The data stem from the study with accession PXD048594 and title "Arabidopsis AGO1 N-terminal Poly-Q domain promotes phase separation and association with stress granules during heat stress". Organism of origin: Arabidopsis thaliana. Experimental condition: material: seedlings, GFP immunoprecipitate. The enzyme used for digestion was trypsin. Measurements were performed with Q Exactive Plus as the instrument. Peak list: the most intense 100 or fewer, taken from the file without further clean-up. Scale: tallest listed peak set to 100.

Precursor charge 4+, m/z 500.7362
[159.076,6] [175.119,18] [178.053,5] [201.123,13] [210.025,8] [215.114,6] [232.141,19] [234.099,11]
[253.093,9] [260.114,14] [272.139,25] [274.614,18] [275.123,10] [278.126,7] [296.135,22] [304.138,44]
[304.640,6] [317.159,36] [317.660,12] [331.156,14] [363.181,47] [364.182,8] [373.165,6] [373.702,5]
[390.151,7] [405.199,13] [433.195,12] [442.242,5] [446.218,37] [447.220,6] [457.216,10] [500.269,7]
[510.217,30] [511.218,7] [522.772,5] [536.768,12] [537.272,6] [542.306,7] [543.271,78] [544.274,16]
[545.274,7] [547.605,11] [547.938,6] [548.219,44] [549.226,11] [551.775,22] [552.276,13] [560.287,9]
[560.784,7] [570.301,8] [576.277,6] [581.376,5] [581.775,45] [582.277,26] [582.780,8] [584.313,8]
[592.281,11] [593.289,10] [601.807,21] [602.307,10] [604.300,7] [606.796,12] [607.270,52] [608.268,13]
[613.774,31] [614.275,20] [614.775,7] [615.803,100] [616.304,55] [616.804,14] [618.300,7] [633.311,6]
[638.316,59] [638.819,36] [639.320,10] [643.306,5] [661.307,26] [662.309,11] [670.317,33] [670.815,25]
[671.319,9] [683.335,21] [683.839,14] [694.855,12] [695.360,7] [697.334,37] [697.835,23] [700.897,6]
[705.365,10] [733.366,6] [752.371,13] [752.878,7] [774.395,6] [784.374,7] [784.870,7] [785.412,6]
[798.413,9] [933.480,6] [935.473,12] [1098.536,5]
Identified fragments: [(159.076, "b2"), (175.119, "y1"), (215.114, "y2-NH3"), (232.141, "y2"), (253.093, "internal HD"), (272.139, "y5-CH4SO++"), (274.614, "b5++"), (275.123, "internal HH"), (278.126, "b3-H2O"), (296.135, "b3"), (304.138, "y5++"), (304.640, "y5++ 13C"), (331.156, "b6++"), (363.181, "y3"), (364.182, "y3 13C"), (390.151, "internal HHD"), (405.199, "a4"), (433.195, "b4"), (442.242, "internal IGRD"), (446.218, "y4-CH4SO"), (447.220, "y4-CH4SO 13C"), (457.216, "internal GRDQ"), (510.217, "y4"), (511.218, "y4 13C"), (543.271, "y5-CH4SO"), (544.274, "y5-CH4SO 13C"), (545.274, "y5-CH4SO 13C2"), (548.219, "b5"), (549.226, "b5 13C"), (551.775, "b10++"), (552.276, "b10++ 13C"), (581.775, "y10-CH4SO++"), (582.277, "y10-CH4SO++ 13C"), (582.780, "y10-CH4SO++ 13C2"), (606.796, "b11-H2O++"), (607.270, "y5"), (608.268, "y5 13C"), (613.774, "y10++"), (614.275, "y10++ 13C"), (614.775, "y10++ 13C2"), (615.803, "b11++"), (616.304, "b11++ 13C"), (616.804, "b11++ 13C2"), (633.311, "a6"), (638.316, "y11-CH4SO++"), (638.819, "y11-CH4SO++ 13C"), (639.320, "y11-CH4SO++ 13C2"), (661.307, "b6"), (662.309, "b6 13C"), (670.317, "y11++"), (670.815, "y11++ 13C"), (671.319, "y11++ 13C2"), (697.334, "b12++"), (697.835, "b12++ 13C"), (752.371, "y13-CH4SO++"), (752.878, "y13-CH4SO++ 13C"), (774.395, "b7"), (784.374, "y13++"), (784.870, "y13++ 13C")]
Peptide candidates:
1. GTHHDIIGRDQYPM[+15.9949]MGR, very likely, 95%
PTMs: oxidation on M14 | Error: +0.2 ppm | Neutral mass: 1998.916 Da